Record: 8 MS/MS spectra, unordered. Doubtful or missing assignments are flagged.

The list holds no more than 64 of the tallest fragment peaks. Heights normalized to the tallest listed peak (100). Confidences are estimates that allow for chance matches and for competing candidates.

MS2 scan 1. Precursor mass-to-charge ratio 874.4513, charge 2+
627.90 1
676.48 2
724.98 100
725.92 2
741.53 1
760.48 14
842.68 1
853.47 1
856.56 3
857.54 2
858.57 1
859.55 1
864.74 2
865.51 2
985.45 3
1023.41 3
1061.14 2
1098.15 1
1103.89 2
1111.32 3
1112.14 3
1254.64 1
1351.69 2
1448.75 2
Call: DIAPPPEEC(+57.02)LQLLSR(+10.01)
Conf.: very likely, 90%
Close rivals: none
Modifications: carbamidomethylation on C9 and a heavy SILAC label on R15
Precursor error: +1.7 ppm
Fragment matches:
627.90 1 ?
676.48 2 ?
724.98 100 y12^2
725.92 2 ?
741.53 1 ?
760.48 14 y13^2
842.68 1 ?
853.47 1 ?
856.56 3 ?
857.54 2 ?
858.57 1 ?
859.55 1 ?
864.74 2 ?
865.51 2 ?
985.45 3 ?
1023.41 3 ?
1061.14 2 ?
1098.15 1 ?
1103.89 2 ?
1111.32 3 ?
1112.14 3 ?
1254.64 1 ?
1351.69 2 y11
1448.75 2 ?

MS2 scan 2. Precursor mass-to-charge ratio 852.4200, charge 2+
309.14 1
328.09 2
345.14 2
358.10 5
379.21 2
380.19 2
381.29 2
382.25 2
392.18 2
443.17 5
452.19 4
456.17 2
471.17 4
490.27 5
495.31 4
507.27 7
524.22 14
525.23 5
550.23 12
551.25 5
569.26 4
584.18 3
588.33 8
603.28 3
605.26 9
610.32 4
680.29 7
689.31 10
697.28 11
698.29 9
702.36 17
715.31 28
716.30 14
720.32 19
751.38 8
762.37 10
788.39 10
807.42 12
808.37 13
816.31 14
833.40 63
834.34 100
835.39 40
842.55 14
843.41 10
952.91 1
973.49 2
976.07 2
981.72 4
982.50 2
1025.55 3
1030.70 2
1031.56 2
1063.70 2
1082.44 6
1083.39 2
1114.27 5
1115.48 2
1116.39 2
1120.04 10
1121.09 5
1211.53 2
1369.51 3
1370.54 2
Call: SDK(+4.03)GTEGWESAATQTK(+4.03)
Conf.: likely, 65%
Close rivals: something unlisted (long shot, 35%)
Fragment matches:
309.14 1 ?
328.09 2 ?
345.14 2 ?
358.10 5 ?
379.21 2 ?
380.19 2 ?
381.29 2 ?
382.25 2 ?
392.18 2 ?
443.17 5 ?
452.19 4 ?
456.17 2 ?
471.17 4 ?
490.27 5 ?
495.31 4 ?
507.27 7 ?
524.22 14 ?
525.23 5 ?
550.23 12 ?
551.25 5 ?
569.26 4 ?
584.18 3 ?
588.33 8 ?
603.28 3 ?
605.26 9 b6-NH3
610.32 4 ?
680.29 7 ?
689.31 10 ?
697.28 11 ?
698.29 9 ?
702.36 17 ?
715.31 28 ?
716.30 14 ?
720.32 19 ?
751.38 8 y14^2
762.37 10 ?
788.39 10 ?
807.42 12 ?
808.37 13 ?
816.31 14 ?
833.40 63 ?
834.34 100 ?
835.39 40 ?
842.55 14 ?
843.41 10 ?
952.91 1 ?
973.49 2 ?
976.07 2 ?
981.72 4 ?
982.50 2 ?
1025.55 3 y9
1030.70 2 ?
1031.56 2 ?
1063.70 2 ?
1082.44 6 y10
1083.39 2 y10 M+1
1114.27 5 ?
1115.48 2 ?
1116.39 2 ?
1120.04 10 ?
1121.09 5 ?
1211.53 2 y11
1369.51 3 y13
1370.54 2 y13 M+1

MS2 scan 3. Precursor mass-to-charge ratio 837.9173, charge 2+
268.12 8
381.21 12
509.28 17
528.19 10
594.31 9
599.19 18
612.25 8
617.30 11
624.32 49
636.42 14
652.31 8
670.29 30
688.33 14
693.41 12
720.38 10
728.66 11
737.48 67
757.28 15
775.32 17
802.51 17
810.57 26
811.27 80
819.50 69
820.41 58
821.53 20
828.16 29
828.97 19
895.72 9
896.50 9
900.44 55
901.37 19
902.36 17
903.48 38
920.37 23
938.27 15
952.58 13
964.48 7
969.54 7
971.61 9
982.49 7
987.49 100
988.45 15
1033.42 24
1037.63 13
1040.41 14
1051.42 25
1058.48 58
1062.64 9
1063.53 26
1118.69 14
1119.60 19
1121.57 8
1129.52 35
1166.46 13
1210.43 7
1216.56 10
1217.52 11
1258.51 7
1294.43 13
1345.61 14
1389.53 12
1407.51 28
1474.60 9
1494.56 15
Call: TVESEAASYLDQISR(+6.02)
Conf.: near certain, 99%
Close rivals: none
Modifications: a heavy SILAC label on R15
Precursor error: -0.2 ppm
Fragment matches:
268.12 8 y2
381.21 12 y3
509.28 17 y4
528.19 10 b5-H2O
594.31 9 ?
599.19 18 b6-H2O
612.25 8 ?
617.30 11 b6
624.32 49 y5
636.42 14 ?
652.31 8 ?
670.29 30 b7-H2O
688.33 14 b7
693.41 12 ?
720.38 10 y6-NH3
728.66 11 ?
737.48 67 y6
757.28 15 b8-H2O
775.32 17 b8
802.51 17 ?
810.57 26 ?
811.27 80 ?
819.50 69 ?
820.41 58 ?
821.53 20 ?
828.16 29 ?
828.97 19 ?
895.72 9 ?
896.50 9 ?
900.44 55 y7
901.37 19 y7 M+1
902.36 17 ?
903.48 38 ?
920.37 23 b9-H2O
938.27 15 b9
952.58 13 ?
964.48 7 ?
969.54 7 y8-H2O
971.61 9 ?
982.49 7 ?
987.49 100 y8
988.45 15 y8 M+1
1033.42 24 b10-H2O
1037.63 13 ?
1040.41 14 ?
1051.42 25 b10
1058.48 58 y9
1062.64 9 ?
1063.53 26 ?
1118.69 14 ?
1119.60 19 ?
1121.57 8 ?
1129.52 35 y10
1166.46 13 b11
1210.43 7 ?
1216.56 10 ?
1217.52 11 ?
1258.51 7 y11
1294.43 13 b12
1345.61 14 y12
1389.53 12 b13-H2O
1407.51 28 b13
1474.60 9 y13
1494.56 15 b14

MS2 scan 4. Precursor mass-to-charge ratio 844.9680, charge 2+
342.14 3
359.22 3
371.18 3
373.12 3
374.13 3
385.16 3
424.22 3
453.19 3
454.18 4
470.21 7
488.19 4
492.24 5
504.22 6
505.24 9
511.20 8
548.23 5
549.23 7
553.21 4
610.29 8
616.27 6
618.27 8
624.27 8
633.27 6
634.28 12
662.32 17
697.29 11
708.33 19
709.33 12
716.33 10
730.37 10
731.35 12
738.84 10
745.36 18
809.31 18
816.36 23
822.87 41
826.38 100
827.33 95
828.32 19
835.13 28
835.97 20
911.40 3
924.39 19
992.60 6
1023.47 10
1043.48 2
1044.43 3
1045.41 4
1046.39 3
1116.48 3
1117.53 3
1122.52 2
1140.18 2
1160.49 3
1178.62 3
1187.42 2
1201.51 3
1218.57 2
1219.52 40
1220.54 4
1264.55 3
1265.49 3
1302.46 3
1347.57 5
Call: VLEQPVVVQSVGTDGR(+6.02)
Conf.: near certain, 99%
Close rivals: none
Modifications: a heavy SILAC label on R16
Precursor error: +0.8 ppm
Fragment matches:
342.14 3 b3
359.22 3 ?
371.18 3 ?
373.12 3 ?
374.13 3 ?
385.16 3 ?
424.22 3 ?
453.19 3 b4-NH3
454.18 4 y4
470.21 7 b4
488.19 4 ?
492.24 5 ?
504.22 6 ?
505.24 9 ?
511.20 8 y5
548.23 5 ?
549.23 7 b5-H2O
553.21 4 ?
610.29 8 y6
616.27 6 ?
618.27 8 ?
624.27 8 ?
633.27 6 ?
634.28 12 ?
662.32 17 ?
697.29 11 y7
708.33 19 ?
709.33 12 ?
716.33 10 ?
730.37 10 ?
731.35 12 ?
738.84 10 y14^2
745.36 18 ?
809.31 18 ?
816.36 23 ?
822.87 41 ?
826.38 100 ?
827.33 95 ?
828.32 19 ?
835.13 28 ?
835.97 20 ?
911.40 3 ?
924.39 19 y9
992.60 6 b9
1023.47 10 y10
1043.48 2 ?
1044.43 3 ?
1045.41 4 ?
1046.39 3 ?
1116.48 3 ?
1117.53 3 ?
1122.52 2 y11
1140.18 2 ?
1160.49 3 ?
1178.62 3 b11
1187.42 2 ?
1201.51 3 y12-H2O
1218.57 2 b12-NH3
1219.52 40 y12
1220.54 4 y12 M+1
1264.55 3 ?
1265.49 3 ?
1302.46 3 ?
1347.57 5 y13

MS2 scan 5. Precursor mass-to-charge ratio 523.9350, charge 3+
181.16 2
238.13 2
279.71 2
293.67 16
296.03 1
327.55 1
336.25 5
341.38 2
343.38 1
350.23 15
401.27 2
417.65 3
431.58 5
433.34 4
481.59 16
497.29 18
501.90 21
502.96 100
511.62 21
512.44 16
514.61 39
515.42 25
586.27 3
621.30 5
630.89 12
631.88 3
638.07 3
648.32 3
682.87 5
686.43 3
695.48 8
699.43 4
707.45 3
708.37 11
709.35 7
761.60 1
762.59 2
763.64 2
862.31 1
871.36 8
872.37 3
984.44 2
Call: R(+6.02)GTHQLYSTSHDR(+6.02)
Conf.: near certain, 99%
Close rivals: none
Modifications: a heavy SILAC label on R1 and a heavy SILAC label on R13
Precursor error: -0.9 ppm
Fragment matches:
181.16 2 y1
238.13 2 ?
279.71 2 ?
293.67 16 b5^2
296.03 1 ?
327.55 1 ?
336.25 5 ?
341.38 2 ?
343.38 1 ?
350.23 15 b6^2
401.27 2 ?
417.65 3 ?
431.58 5 ?
433.34 4 y3
481.59 16 ?
497.29 18 ?
501.90 21 ?
502.96 100 ?
511.62 21 ?
512.44 16 ?
514.61 39 ?
515.42 25 ?
586.27 3 b5
621.30 5 y5
630.89 12 ?
631.88 3 ?
638.07 3 b11^2
648.32 3 ?
682.87 5 ?
686.43 3 b12-H2O^2
695.48 8 ?
699.43 4 b6
707.45 3 ?
708.37 11 y6
709.35 7 ?
761.60 1 ?
762.59 2 ?
763.64 2 ?
862.31 1 ?
871.36 8 y7
872.37 3 y7 M+1
984.44 2 y8

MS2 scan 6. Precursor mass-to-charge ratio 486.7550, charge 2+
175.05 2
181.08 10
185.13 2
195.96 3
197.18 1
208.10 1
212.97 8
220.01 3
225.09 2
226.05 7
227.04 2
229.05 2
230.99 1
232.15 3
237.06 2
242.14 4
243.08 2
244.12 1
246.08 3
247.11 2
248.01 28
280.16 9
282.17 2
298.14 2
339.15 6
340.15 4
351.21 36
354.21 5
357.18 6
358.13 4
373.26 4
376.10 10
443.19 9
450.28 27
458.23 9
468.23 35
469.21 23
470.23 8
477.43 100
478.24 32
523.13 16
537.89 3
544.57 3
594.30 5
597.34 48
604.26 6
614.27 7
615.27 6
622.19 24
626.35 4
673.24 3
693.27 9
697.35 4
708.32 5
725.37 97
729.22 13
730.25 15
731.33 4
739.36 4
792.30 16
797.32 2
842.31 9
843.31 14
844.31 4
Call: SC(+57.02)QFVAVR(+6.02)
Conf.: near certain, 99%
Close rivals: none
Modifications: carbamidomethylation on C2 and a heavy SILAC label on R8
Precursor error: +0.0 ppm
Fragment matches:
175.05 2 ?
181.08 10 y1
185.13 2 ?
195.96 3 ?
197.18 1 ?
208.10 1 ?
212.97 8 ?
220.01 3 a2
225.09 2 ?
226.05 7 ?
227.04 2 ?
229.05 2 ?
230.99 1 ?
232.15 3 ?
237.06 2 ?
242.14 4 ?
243.08 2 ?
244.12 1 ?
246.08 3 ?
247.11 2 ?
248.01 28 b2
280.16 9 y2
282.17 2 ?
298.14 2 ?
339.15 6 ?
340.15 4 ?
351.21 36 y3
354.21 5 ?
357.18 6 ?
358.13 4 ?
373.26 4 ?
376.10 10 b3
443.19 9 y7^2
450.28 27 y4
458.23 9 ?
468.23 35 ?
469.21 23 ?
470.23 8 ?
477.43 100 p-H2O^2
478.24 32 ?
523.13 16 b4
537.89 3 ?
544.57 3 ?
594.30 5 ?
597.34 48 y5
604.26 6 b5-H2O
614.27 7 ?
615.27 6 ?
622.19 24 b5
626.35 4 ?
673.24 3 ?
693.27 9 b6
697.35 4 ?
708.32 5 y6-NH3
725.37 97 y6
729.22 13 ?
730.25 15 ?
731.33 4 ?
739.36 4 ?
792.30 16 b7
797.32 2 ?
842.31 9 ?
843.31 14 ?
844.31 4 ?

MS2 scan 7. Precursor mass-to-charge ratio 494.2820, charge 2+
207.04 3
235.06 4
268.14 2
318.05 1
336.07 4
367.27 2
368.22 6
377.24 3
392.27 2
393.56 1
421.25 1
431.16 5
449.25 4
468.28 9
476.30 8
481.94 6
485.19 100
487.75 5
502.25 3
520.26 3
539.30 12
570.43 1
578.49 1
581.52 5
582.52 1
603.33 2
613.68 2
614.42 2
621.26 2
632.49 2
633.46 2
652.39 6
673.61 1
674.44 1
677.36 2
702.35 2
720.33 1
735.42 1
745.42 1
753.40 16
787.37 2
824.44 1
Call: YATLATVSR(+6.02)
Conf.: near certain, 99%
Close rivals: none
Modifications: a heavy SILAC label on R9
Precursor error: +0.2 ppm
Fragment matches:
207.04 3 a2
235.06 4 b2
268.14 2 y2
318.05 1 ?
336.07 4 b3
367.27 2 y3
368.22 6 y7-H2O^2
377.24 3 y7^2
392.27 2 ?
393.56 1 ?
421.25 1 ?
431.16 5 b4-H2O
449.25 4 b4
468.28 9 y4
476.30 8 ?
481.94 6 ?
485.19 100 p-H2O^2
487.75 5 ?
502.25 3 b5-H2O
520.26 3 b5
539.30 12 y5
570.43 1 ?
578.49 1 ?
581.52 5 ?
582.52 1 ?
603.33 2 b6-H2O
613.68 2 ?
614.42 2 ?
621.26 2 b6
632.49 2 ?
633.46 2 ?
652.39 6 y6
673.61 1 ?
674.44 1 ?
677.36 2 ?
702.35 2 ?
720.33 1 b7
735.42 1 ?
745.42 1 ?
753.40 16 y7
787.37 2 ?
824.44 1 ?

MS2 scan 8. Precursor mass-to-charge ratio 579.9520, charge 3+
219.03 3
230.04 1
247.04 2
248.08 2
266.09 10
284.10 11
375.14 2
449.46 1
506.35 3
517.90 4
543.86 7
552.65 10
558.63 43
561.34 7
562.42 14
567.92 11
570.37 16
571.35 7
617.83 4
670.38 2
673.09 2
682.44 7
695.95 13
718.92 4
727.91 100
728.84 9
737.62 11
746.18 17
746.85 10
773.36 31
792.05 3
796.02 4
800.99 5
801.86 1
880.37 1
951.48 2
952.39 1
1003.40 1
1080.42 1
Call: M(+15.99)VQEAEK(+8.01)YK(+8.01)AEDEK(+8.01)
Conf.: near certain, 99%
Close rivals: none
Modifications: oxidation on M1, a heavy SILAC label on K7, a heavy SILAC label on K9 and a heavy SILAC label on K14
Precursor error: -0.7 ppm
Fragment matches:
219.03 3 a2
230.04 1 ?
247.04 2 ?
248.08 2 ?
266.09 10 y2-H2O
284.10 11 y2
375.14 2 b3
449.46 1 ?
506.35 3 ?
517.90 4 y8^2
543.86 7 ?
552.65 10 ?
558.63 43 ?
561.34 7 b9-H2O^2
562.42 14 ?
567.92 11 ?
570.37 16 b9^2
571.35 7 ?
617.83 4 y10^2
670.38 2 b11^2
673.09 2 ?
682.44 7 y11^2
695.95 13 ?
718.92 4 b12-H2O^2
727.91 100 b12^2
728.84 9 ?
737.62 11 y12-H2O^2
746.18 17 y12^2
746.85 10 ?
773.36 31 ?
792.05 3 ?
796.02 4 y13^2
800.99 5 ?
801.86 1 ?
880.37 1 ?
951.48 2 ?
952.39 1 ?
1003.40 1 b8
1080.42 1 ?

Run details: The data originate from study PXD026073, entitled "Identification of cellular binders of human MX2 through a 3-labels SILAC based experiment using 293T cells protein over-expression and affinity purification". The material is from Homo sapiens. Digestion protease: trypsin. The mass spectrometer used for acquisition was LTQ Orbitrap Velos. Fragment m/z values are accurate only to about 0.5.